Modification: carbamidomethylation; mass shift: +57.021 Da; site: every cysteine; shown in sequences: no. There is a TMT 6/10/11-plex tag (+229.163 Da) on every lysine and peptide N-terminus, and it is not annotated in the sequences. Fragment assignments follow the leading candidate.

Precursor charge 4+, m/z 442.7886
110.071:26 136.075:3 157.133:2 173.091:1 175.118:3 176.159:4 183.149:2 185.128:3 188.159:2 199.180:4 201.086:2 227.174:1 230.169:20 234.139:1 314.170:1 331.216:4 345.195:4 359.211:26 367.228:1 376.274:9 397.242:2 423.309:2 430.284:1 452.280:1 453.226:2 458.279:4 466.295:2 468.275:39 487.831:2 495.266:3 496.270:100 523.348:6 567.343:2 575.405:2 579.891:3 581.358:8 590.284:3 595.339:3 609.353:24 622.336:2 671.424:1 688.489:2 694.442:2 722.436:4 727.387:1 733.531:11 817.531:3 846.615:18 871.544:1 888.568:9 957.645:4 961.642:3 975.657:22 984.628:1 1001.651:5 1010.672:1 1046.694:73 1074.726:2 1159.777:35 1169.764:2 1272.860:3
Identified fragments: y1 = 376.274; y2 = 733.531; y3 = 846.615; y4 = 975.657; y5 = 1046.694; y6 = 1159.777; y7 = 1272.860; b1 = 359.211; b2 = 496.270; b3 = 609.353; b4 = 722.436; b5 2+ = 397.242; y4-H2O = 957.645; a1 = 331.216; a2 = 468.275; a3 = 581.358; a4 = 694.442; internal-LA-CO = 157.133; internal-AE-CO = 173.091; internal-LA = 185.128; internal-LL-CO = 199.180; internal-AE = 201.086; internal-LL = 227.174; internal-LAE = 314.170; internal-AEIK = 671.424; H immonium = 110.071; tag ion = 230.169
Likeliest peptide: EHLLAEIKK
Estimated confidence: near certain
Calculated monoisotopic mass: 1767.1227 Da
Mass error: +1.5 ppm
Cleavages seen: 8 of 8
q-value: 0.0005
From protein: GST C-terminal domain-containing protein (NEMVEDRAFT_v1g247826, A7SWL2)
Residues: 139-147

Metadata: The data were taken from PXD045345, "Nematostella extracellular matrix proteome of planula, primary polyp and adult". The sample was obtained from Nematostella vectensis. Sample details: material: decellularized mesoglea (extracellular matrix). Enzymatic digestion was performed using trypsin. Spectra from Q Exactive.